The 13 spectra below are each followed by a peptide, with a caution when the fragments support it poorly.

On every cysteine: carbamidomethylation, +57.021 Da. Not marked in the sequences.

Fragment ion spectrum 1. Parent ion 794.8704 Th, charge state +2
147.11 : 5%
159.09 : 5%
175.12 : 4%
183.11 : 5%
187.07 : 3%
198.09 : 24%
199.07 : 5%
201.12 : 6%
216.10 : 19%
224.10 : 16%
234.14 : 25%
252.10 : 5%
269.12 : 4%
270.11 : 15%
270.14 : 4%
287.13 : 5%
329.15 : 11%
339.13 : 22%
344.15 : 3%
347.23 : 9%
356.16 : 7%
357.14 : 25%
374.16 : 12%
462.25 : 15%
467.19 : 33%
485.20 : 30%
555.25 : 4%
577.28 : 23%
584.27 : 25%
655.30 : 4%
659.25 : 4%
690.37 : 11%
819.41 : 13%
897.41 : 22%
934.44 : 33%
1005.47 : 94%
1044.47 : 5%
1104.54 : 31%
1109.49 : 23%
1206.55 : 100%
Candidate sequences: no reliable match
Measured neutral mass: 1587.726 Da

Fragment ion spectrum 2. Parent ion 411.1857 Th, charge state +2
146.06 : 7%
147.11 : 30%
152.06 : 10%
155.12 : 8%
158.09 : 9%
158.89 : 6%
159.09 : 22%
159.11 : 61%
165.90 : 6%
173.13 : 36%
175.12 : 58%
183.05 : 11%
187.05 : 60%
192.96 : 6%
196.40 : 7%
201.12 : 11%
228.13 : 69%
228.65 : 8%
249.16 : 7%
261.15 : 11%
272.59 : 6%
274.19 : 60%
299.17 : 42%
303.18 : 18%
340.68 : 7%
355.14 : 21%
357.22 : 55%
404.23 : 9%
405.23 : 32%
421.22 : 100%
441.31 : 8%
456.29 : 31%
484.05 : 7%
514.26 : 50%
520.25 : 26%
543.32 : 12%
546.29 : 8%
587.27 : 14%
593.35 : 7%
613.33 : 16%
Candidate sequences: none found
Measured neutral mass: 820.357 Da

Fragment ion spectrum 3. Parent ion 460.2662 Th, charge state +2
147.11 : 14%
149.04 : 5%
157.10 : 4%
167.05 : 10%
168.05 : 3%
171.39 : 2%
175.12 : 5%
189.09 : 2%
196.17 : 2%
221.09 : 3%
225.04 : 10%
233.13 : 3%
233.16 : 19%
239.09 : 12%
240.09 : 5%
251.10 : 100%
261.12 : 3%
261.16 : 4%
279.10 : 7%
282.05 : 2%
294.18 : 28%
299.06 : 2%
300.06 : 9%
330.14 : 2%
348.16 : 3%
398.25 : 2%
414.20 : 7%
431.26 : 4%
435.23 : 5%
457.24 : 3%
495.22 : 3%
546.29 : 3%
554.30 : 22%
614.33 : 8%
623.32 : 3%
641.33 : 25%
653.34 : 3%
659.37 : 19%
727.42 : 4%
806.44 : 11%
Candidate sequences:
* IFLDNAVK (prob. 0.90)
PTMs: none; Theoretical neutral mass: 918.5175 Da; Mass error: +0.4 ppm; Bond coverage: 5 of 7; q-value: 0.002; Measured neutral mass: 918.518 Da
Annotation: y1 at 147.11 | y4 at 431.26 | y5 at 546.29 | y6 at 659.37 | y7 at 806.44 | b2 at 261.16 | a2 at 233.16

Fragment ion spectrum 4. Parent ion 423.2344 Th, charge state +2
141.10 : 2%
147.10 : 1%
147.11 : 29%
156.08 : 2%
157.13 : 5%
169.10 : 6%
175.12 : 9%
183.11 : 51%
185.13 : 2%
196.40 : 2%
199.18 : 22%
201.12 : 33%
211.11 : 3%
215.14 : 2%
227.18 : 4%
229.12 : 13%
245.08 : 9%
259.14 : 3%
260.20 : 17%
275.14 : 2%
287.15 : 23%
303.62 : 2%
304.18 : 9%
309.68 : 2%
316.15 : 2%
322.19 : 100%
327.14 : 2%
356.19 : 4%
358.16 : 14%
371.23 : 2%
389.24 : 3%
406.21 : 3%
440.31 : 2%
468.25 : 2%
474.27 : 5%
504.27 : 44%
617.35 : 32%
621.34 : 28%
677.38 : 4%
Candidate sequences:
* EVLDELK (prob. 0.80)
Measured neutral mass: 844.454 Da
Annotation: y1 at 147.11 | y2 at 260.20 | y3 at 389.24 | y4 at 504.27 | y5 at 617.35 | b2 at 229.12 | y3-H2O at 371.23 | b2-H2O at 211.11 | a2 at 201.12 | LDE internal at 358.16

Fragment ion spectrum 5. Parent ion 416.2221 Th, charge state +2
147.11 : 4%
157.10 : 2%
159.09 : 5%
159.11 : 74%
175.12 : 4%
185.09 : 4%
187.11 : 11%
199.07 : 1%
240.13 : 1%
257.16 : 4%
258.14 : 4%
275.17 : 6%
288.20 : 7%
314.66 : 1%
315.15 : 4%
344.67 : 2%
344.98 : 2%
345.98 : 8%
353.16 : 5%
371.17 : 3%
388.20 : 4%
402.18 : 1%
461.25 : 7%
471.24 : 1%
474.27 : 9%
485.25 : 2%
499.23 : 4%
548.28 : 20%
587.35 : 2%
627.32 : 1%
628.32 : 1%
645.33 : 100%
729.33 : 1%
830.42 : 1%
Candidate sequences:
* SVPSWQK (prob. 0.95)
PTMs: none; Theoretical neutral mass: 830.4287 Da; Mass error: +1.2 ppm; Bond coverage: 5 of 6; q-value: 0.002; Measured neutral mass: 830.430 Da
Annotation: y1 at 147.11 | y2 at 275.17 | y3 at 461.25 | y4 at 548.28 | y5 at 645.33 | b2 at 187.11 | y2-H2O at 257.16 | y2-NH3 at 258.14 | y5-H2O at 627.32 | a2 at 159.11 | PS-CO internal at 157.10 | PS internal at 185.09 | WQ internal at 315.15 | PSW-H2O internal at 353.16 | PSW internal at 371.17 | SWQ internal at 402.18 | PSWQ internal at 499.23 | W immonium at 159.09

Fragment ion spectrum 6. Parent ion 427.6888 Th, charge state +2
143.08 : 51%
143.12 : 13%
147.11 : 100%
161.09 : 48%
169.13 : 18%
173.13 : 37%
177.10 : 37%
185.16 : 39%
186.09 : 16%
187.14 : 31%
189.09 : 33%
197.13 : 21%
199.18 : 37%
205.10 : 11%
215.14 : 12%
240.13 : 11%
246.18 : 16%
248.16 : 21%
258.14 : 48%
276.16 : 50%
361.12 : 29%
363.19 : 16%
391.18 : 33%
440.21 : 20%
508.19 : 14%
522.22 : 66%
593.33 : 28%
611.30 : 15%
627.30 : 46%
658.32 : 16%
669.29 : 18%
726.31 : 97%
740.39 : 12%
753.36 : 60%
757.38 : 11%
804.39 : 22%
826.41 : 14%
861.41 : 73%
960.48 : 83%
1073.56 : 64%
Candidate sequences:
* GAGFMDEK (prob. 0.98)
PTMs: none; Theoretical neutral mass: 853.3640 Da; Mass error: -1.1 ppm; Bond coverage: 6 of 7; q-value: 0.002; Measured neutral mass: 853.363 Da
Annotation: y1 at 147.11 | y2 at 276.16 | y3 at 391.18 | y4 at 522.22 | y5 at 669.29 | y6 at 726.31 | b3 at 186.09 | y2-H2O at 258.14

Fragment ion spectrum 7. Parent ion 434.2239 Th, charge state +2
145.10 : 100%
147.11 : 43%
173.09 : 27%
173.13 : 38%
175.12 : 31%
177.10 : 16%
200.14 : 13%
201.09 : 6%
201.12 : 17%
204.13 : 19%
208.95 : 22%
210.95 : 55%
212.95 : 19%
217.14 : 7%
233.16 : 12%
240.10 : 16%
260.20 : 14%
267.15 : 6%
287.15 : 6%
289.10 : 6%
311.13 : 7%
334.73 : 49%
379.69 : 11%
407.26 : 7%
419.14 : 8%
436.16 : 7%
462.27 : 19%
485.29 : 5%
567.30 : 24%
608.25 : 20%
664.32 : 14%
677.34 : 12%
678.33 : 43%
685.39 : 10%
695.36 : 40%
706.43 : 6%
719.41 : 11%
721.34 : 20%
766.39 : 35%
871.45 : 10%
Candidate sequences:
* TAQCFLK (prob. 0.98)
PTMs: only the fixed ones; Theoretical neutral mass: 866.4320 Da; Mass error: +1.4 ppm; Bond coverage: 6 of 6; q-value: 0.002; Measured neutral mass: 866.433 Da
Annotation: y1 at 147.11 | y2 at 260.20 | y3 at 407.26 | y4 at 567.30 | y5 at 695.36 | y6 at 766.39 | b2 at 173.09 | b5 at 608.25 | b6 at 721.34 | y5-NH3 at 678.33 | a2 at 145.10 | QC internal at 289.10 | QCF internal at 436.16

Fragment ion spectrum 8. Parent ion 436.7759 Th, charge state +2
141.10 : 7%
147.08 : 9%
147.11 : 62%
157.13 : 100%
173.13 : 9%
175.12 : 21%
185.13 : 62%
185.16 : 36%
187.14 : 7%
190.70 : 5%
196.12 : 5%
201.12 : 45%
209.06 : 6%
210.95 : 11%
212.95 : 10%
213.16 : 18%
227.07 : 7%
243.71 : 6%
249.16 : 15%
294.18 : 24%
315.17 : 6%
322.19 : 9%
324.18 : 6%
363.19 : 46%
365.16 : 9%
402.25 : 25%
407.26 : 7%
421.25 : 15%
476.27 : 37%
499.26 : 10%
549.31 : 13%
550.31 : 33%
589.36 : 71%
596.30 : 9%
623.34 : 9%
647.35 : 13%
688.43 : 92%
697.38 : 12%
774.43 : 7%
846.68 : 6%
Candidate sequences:
* ALVLLSEK (prob. 0.85)
PTMs: none; Theoretical neutral mass: 871.5379 Da; Mass error: -0.7 ppm; Bond coverage: 5 of 7; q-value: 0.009; Measured neutral mass: 871.537 Da
Annotation: y1 at 147.11 | y3 at 363.19 | y4 at 476.27 | y5 at 589.36 | y6 at 688.43 | b2 at 185.13 | a2 at 157.13 | LS-CO internal at 173.13 | LV-CO internal at 185.16 | LS internal at 201.12 | LV internal at 213.16

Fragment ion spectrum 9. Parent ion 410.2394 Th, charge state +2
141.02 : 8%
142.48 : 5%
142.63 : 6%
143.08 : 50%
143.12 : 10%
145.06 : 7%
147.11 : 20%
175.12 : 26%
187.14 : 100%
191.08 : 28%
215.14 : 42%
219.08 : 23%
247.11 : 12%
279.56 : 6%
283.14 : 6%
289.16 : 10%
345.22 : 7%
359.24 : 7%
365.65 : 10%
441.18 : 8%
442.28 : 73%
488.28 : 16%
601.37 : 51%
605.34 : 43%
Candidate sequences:
* TLYPGIR (prob. 0.80)
Measured neutral mass: 818.464 Da
Annotation: y1 at 175.12 | y3 at 345.22 | y4 at 442.28 | y5 at 605.34 | b2 at 215.14 | a2 at 187.14

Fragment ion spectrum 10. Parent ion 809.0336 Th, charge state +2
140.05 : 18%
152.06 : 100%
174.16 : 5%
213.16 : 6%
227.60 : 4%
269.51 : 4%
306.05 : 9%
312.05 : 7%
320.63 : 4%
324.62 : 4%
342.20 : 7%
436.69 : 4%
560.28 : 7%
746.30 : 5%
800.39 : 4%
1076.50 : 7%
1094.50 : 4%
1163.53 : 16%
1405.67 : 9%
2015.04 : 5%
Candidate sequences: no confident match
Measured neutral mass: 1616.053 Da

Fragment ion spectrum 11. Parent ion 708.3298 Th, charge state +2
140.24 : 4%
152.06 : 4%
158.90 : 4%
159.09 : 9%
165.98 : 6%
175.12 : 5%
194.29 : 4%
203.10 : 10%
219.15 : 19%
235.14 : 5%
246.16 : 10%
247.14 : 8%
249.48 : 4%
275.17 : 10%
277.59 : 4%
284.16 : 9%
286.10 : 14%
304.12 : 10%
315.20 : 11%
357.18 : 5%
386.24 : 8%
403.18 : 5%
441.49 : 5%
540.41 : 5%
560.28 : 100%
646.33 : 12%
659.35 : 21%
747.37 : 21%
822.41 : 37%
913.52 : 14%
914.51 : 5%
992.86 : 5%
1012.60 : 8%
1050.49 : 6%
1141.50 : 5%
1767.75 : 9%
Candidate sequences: no confident match
Measured neutral mass: 1414.645 Da

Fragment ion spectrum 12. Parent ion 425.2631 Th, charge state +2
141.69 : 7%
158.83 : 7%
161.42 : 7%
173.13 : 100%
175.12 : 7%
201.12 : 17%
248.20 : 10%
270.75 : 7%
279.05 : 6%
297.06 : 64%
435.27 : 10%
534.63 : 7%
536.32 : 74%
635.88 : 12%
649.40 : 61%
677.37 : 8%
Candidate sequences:
* SLITLFR (prob. 0.80)
Measured neutral mass: 848.512 Da
Annotation: y1 at 175.12 | y3 at 435.27 | y4 at 536.32 | y5 at 649.40 | b2 at 201.12 | a2 at 173.13

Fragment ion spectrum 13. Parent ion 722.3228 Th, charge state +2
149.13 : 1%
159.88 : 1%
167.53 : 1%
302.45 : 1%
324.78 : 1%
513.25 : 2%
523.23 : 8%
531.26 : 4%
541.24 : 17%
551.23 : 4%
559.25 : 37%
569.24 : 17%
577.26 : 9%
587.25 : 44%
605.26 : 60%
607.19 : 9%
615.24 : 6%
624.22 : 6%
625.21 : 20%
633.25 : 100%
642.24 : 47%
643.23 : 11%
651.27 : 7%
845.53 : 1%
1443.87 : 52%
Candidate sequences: unidentified
Measured neutral mass: 1442.631 Da

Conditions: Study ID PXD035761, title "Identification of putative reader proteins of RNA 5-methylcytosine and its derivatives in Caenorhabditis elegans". The sample is from Caenorhabditis elegans. RNA pulldown study to find proteins that read 5-methylcytosine (m5C) and its oxidised derivatives (hm5C, hm5Cm, f5C) in C. elegans. Biotinylated RNA baits carrying modified cytosines in single-strand, double-strand and loop contexts were incubated with whole-worm lysates from gravid adults, with beads-only and unmodified-C baits as controls, in biological triplicate. Proteolysis was carried out with trypsin. These spectra were measured on Q Exactive. Fragments with a clear isotope pattern were recalculated as singly charged ions.